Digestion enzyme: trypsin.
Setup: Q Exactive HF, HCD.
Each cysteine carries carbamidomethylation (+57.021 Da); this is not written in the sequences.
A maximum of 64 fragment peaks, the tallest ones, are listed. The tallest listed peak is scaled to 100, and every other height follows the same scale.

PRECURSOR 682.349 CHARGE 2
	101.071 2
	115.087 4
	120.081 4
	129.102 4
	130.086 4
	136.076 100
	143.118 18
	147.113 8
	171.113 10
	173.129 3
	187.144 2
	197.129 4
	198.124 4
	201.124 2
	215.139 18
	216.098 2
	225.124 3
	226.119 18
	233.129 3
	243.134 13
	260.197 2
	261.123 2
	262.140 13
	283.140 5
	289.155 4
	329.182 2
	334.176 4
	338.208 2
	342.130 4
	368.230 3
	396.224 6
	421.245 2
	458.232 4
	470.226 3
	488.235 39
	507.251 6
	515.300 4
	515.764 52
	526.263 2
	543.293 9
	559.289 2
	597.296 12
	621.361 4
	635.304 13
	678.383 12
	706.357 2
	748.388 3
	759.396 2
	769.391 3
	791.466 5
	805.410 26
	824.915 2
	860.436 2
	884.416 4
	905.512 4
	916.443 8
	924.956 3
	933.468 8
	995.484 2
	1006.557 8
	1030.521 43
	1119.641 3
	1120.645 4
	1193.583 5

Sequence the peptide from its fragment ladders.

From precursor m/z 682.349 and charge 2+, the neutral mass comes to 1362.683 Da.

Reading the y ions from the C-terminus, with water plus a proton (19.018) as the start:
y1 147.113: +128.095 = K
y2 262.140: +115.027 = D
y4 488.235: +226.095 = possibly E + P (order not shown)
y5 635.304: +147.069 = F
y6 748.388: +113.084 = L/I
y7 805.410: +57.022 = G
y8 933.468: +128.058 = Q
y9 1030.521: +97.053 = P
y10 1193.583: +163.062 = Y
Gap between the last y ion and the whole peptide (MH+): 170.11 = possibly A + V, or G + L/I (order not shown)

For the b series, read from the N-terminus and start from a proton (1.007):
b2 171.113: +170.106 = possibly A + V, or G + L/I (order not shown)
b3 334.176: +163.063 = Y
b5 559.289: +225.113 = possibly P + Q (order not shown)

That gives (170.106 Da)YPQGLF(226.095 Da)DK; these steps do not settle the rest. Read L as L or I.

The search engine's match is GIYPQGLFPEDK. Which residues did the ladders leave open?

170.106 Da is GI, whose residues add up to 170.106.
226.095 Da is PE, whose residues add up to 226.095.
Calculated mass 1362.682 Da; observed 1362.683 Da.

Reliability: 0.99
Peaks accounted for:
  101.071 imm. Q
  120.081 imm. F
  129.102 y1-H2O
  130.086 y1-NH3
  136.076 imm. Y
  143.118 a2
  147.113 y1
  171.113 b2
  198.124 int. PQ-CO
  226.119 int. PQ
  233.129 int. YP-CO
  261.123 int. YP
  262.140 y2
  283.140 int. PQG
  334.176 b3
  342.130 int. PED
  396.224 int. PQGL
  458.232 y8-H2O^2+
  470.226 y4-H2O
  488.235 y4
  507.251 y9-NH3^2+
  515.764 y9^2+
  543.293 int. PQGLF
  559.289 b5
  597.296 y10^2+
  635.304 y5
  748.388 y6
  805.410 y7
  916.443 y8-NH3
  933.468 y8
  1030.521 y9
  1193.583 y10